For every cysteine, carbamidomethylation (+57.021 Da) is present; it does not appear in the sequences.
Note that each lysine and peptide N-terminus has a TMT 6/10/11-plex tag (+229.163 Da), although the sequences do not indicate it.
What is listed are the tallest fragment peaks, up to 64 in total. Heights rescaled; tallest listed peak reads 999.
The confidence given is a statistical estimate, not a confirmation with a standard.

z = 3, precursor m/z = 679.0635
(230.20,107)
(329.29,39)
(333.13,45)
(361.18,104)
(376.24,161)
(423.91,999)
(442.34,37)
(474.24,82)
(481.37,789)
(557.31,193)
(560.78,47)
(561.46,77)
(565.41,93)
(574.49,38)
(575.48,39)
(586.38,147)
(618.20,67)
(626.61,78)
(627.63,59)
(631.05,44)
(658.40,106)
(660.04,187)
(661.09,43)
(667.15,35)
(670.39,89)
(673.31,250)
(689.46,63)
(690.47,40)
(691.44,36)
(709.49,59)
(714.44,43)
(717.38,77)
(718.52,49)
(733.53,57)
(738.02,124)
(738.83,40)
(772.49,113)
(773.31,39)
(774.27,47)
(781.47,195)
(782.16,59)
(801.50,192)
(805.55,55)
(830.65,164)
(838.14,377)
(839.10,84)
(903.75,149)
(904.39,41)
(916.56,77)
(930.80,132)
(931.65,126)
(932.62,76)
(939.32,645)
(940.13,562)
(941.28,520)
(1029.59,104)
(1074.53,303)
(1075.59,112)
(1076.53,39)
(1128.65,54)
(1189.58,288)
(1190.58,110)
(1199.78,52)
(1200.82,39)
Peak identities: y(1) at 376.24, y(2) at 733.53, y(3)^2+ at 423.91, y(4)^2+ at 481.37, y(6)^2+ at 574.49, y(8)^2+ at 660.04, y(9)^2+ at 709.49, y(10)^2+ at 738.02, y(11)^2+ at 781.47, y(12)^2+ at 838.14, b(1) at 361.18, b(2) at 474.24, b(3) at 561.46, b(4) at 618.20, b(5) at 717.38, b(6) at 774.27, b(9) at 1074.53, b(10) at 1189.58, b(12)^2+ at 830.65, y(6)-18^2+ at 565.41, y(11)-18^2+ at 772.49, b(10)-18^2+ at 586.38, a(1) at 333.13, p-18^3+ at 673.31, b(9) iso1 at 1075.59, b(10) iso1 at 1190.58
Peptide matches: {"MLSGVGNADDLKK": "99%"}
Chemical formula: C80[13C]12H158N19[15N]3O26S
Monoisotopic mass: 2034.1752 Da
Mass error: -3.2 ppm
Bonds covered: 11 of 12
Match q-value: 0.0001
Termini: one end was not made by the enzyme
Residues the ladder does not order: A8-D9

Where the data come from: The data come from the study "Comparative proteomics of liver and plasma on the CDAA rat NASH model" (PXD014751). Taxon: Rattus norvegicus. Sample conditions: strain: Han Wistar (RjHan:WI); time: 12 weeks on diet; diet: CDAA and CSAA animals mixed in one TMT plex. Peptides were produced with trypsin as the protease. Mass spectrometer: Orbitrap Fusion Lumos. Fragmentation method: CID. Low-resolution MS/MS; allow 0.5 m/z on fragment masses.